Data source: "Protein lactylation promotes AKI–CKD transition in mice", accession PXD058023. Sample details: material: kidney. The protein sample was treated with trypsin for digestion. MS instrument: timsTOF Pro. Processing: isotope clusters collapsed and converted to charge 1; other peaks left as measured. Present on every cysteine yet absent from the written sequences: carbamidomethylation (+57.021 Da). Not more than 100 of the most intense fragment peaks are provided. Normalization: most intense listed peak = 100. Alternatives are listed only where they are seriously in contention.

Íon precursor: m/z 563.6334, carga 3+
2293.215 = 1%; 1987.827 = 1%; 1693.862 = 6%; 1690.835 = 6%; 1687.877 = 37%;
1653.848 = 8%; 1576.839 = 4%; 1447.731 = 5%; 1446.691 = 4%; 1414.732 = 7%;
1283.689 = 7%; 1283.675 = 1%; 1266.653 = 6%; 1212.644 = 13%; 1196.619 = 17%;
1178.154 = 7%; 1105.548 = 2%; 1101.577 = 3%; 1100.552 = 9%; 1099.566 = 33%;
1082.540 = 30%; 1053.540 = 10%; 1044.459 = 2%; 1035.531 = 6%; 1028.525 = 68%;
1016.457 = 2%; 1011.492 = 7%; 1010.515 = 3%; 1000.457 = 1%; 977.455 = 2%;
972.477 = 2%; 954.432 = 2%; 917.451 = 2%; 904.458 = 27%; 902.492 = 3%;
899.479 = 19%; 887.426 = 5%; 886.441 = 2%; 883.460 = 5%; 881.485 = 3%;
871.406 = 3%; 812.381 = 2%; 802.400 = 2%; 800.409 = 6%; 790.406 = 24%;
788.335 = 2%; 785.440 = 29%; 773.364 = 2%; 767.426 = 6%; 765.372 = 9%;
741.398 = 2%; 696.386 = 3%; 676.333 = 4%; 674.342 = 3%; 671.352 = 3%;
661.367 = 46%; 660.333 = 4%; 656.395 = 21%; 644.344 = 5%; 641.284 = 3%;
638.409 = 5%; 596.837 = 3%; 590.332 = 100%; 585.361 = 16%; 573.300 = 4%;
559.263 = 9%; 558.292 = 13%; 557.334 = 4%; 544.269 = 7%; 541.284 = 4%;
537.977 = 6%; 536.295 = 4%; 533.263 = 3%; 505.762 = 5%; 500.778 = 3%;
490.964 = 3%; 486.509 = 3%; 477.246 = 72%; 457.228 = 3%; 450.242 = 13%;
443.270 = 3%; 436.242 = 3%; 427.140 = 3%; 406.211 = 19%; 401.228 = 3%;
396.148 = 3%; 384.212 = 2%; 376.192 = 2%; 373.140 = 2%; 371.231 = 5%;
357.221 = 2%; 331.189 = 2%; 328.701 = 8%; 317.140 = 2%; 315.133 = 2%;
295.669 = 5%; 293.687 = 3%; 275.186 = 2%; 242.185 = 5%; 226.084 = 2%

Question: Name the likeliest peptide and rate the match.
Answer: KLEK[hydroxyisobutyryl]AENEALAMQK 0.90

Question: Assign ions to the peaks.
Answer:
  406.211 y3
  477.246 y4
  590.332 y5
  295.669 y5²⁺
  661.367 y6
  331.189 y6²⁺
  790.406 y7
  904.458 y8
  1447.731 y12
  242.185 b2
  371.231 b3
  585.361 b4
  656.395 b5
  328.701 b5²⁺
  785.440 b6
  899.479 b7
  450.242 b7²⁺
  1028.525 b8
  1099.566 b9
  1212.644 b10
  1283.689 b11
  1414.732 b12
  573.300 y5-NH3
  644.344 y6-NH3
  886.441 y8-H2O
  887.426 y8-NH3
  1016.457 y9-NH3
  767.426 b6-H2O
  384.212 b6-H2O²⁺
  881.485 b7-H2O
  1010.515 b8-H2O
  1011.492 b8-NH3
  505.762 b8-H2O²⁺
  1082.540 b9-NH3
  541.284 b9-H2O²⁺
  1266.653 b11-NH3

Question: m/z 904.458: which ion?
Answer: The peak at m/z 904.458 belongs to y8, i.e. the last 8 residues (NEALAMQK), charge 1+.

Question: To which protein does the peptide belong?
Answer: B-cell receptor-associated protein 31 (Bcap31, Q61335), residues 200 to 213.